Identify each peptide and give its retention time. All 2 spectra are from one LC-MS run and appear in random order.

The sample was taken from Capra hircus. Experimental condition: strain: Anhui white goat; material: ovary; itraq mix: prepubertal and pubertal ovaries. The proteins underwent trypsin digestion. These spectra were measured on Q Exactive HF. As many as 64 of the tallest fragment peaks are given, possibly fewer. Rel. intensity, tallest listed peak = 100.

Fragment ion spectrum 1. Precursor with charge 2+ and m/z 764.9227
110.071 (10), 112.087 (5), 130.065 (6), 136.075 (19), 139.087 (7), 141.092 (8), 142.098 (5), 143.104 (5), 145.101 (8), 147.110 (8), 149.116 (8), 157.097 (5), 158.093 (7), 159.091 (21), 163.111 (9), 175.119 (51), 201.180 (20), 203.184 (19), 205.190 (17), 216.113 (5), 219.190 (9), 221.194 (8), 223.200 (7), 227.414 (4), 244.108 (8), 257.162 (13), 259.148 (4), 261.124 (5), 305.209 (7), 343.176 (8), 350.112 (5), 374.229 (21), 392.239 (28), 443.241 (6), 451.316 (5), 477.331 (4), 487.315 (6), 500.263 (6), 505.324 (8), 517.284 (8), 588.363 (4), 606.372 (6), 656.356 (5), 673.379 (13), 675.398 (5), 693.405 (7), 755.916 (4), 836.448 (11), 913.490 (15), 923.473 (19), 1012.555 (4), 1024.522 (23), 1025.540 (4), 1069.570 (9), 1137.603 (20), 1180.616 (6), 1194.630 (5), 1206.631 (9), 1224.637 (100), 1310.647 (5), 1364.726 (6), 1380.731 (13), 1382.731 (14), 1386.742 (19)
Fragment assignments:
mz,ion
175.119,y1 +R
517.284,y4 +GWV
673.379,y6 +GV
836.448,y7 +Y
923.473,y8 +S
1024.522,y9 +T
1137.603,y10 +L
392.239,b1 +(+304.21)-S
505.324,b2 +L
606.372,b3 +T
693.405,b4 +S
913.490,b6 +YG
1012.555,b7 +V
1069.570,b8 +G
158.093,y1-17
257.162,y2-17
443.241,y3-17
500.263,y4-17
656.356,y6-17
487.315,b2-18
588.363,b3-18
675.398,b4-18
477.331,a2
755.916,prec-18^2+
157.097,internal-GV
216.113,internal-GW-28
244.108,internal-GW
343.176,internal-VGW
112.087,imm. R-17
136.075,imm. Y
159.091,imm. W
305.209,intact tag
Matches: {"(+304.21)-SLTSYGVGWVR": 0.99}
Elution time: 46.0 minutes

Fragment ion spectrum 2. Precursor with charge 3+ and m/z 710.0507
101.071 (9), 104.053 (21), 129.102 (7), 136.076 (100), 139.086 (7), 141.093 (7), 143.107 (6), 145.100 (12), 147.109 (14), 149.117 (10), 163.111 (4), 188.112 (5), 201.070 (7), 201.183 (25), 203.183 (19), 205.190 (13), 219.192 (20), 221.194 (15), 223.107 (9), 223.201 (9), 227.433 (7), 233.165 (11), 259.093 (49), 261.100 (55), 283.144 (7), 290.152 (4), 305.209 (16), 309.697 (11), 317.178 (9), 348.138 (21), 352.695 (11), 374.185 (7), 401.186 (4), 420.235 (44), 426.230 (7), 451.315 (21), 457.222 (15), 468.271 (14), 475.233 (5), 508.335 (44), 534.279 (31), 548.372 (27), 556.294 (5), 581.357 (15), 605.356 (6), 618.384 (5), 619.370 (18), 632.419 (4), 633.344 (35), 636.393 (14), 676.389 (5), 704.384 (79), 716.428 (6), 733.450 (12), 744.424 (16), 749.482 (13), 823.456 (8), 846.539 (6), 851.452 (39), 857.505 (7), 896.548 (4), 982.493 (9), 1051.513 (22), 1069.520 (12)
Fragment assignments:
mz,ion
451.315,y1 +K(+304.21)
508.335,y2 +G
636.393,y3 +Q
749.482,y4 +L
896.548,y5 +F
420.235,b1 +(+304.21)-N(+0.98)
534.279,b2 +N
633.344,b3 +V
704.384,b4 +A
851.452,b5 +F
982.493,b6 +M
1069.520,b7 +S
618.384,y3-18
619.370,y3-17
1051.513,b7-18
605.356,a3
676.389,a4
823.456,a5
101.071,imm. Q
104.053,imm. M
136.076,imm. Y
305.209,intact tag
Matches: {"(+304.21)-N(+0.98)NVAFMSYFLQGK(+304.21)": 0.95}
Elution time: 56.8 minutes